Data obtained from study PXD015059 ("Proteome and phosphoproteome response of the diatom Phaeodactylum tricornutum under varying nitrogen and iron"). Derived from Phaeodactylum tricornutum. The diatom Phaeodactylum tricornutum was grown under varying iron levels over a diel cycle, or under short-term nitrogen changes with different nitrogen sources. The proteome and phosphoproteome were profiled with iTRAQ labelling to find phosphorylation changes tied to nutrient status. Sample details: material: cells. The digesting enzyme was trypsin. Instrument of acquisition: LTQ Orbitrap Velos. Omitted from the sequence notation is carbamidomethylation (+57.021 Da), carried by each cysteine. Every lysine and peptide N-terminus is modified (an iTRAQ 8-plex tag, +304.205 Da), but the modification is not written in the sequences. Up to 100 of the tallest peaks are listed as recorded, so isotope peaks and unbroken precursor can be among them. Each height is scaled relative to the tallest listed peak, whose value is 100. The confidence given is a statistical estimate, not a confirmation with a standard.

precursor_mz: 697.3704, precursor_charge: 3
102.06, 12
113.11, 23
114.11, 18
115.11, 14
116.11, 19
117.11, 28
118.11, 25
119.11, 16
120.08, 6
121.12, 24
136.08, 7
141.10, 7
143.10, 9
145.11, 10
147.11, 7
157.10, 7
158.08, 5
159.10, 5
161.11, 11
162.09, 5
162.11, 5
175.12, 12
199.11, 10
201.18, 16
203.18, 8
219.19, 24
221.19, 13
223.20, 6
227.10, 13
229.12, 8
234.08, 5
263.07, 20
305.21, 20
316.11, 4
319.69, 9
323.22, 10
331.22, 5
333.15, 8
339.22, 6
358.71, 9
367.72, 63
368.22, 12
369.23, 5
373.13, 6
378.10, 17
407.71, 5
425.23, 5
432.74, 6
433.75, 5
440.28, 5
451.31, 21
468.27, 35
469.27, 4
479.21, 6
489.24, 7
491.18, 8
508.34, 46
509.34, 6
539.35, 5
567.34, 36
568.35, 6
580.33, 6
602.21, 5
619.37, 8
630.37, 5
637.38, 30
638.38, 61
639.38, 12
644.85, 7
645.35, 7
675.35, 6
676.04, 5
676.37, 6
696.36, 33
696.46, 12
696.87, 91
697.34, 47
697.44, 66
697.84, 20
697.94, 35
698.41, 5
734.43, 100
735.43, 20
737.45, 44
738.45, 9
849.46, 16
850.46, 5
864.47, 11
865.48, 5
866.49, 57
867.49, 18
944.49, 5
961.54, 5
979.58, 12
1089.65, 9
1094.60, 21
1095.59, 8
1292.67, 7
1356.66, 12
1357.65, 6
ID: YVAVELDM[Oxidation]DPEGK (0.99)
Theoretical neutral mass: 2089.0863 Da
Precursor mass error: +1.5 ppm
Explained intensity: 61%
Backbone bonds with an ion: 12 of 12
Source protein: Glutaredoxin domain-containing protein (PTTT1_LOCUS53663, A0A8J9SY03)
Position in protein: 32-44
Taxon: Phaeodactylum tricornutum
Stretches of unproven order: none
Peak assignments:
y1 451.31
y2 508.34
y3 637.38
y4 734.43
y4 2+ 367.72
y5 849.46
y5 2+ 425.23
b1 468.27
b2 567.34
b3 638.38
b4 737.45
b5 866.49
b6 979.58
b7 1094.60
b9 1356.66
y3-H2O 619.37
y4-H2O 2+ 358.71
a1 440.28
a2 539.35
prec-CH4SO 3+ 676.04
int(PE-CO) 199.11
int(PE) 227.10
int(VE) 229.12
int(DM[Oxidation]) 263.07
int(DM[Oxidation]D) 378.10
int(LDM[Oxidation]D) 491.18
imm(E) 102.06
imm(Y) 136.08
tag ion 305.21
tag reporter 113.11
tag reporter 114.11
tag reporter 115.11
tag reporter 116.11
tag reporter 117.11
tag reporter 118.11
tag reporter 119.11
tag reporter 121.12
y4 2+ M+1 368.22
b1 M+1 469.27
y2 M+1 509.34
b2 M+1 568.35
b3 M+1 639.38
prec-CH4SO 3+ M+1 676.37
y4 M+1 735.43
b4 M+1 738.45
y5 M+1 850.46
b5 M+1 867.49
b7 M+1 1095.59
b9 M+1 1357.65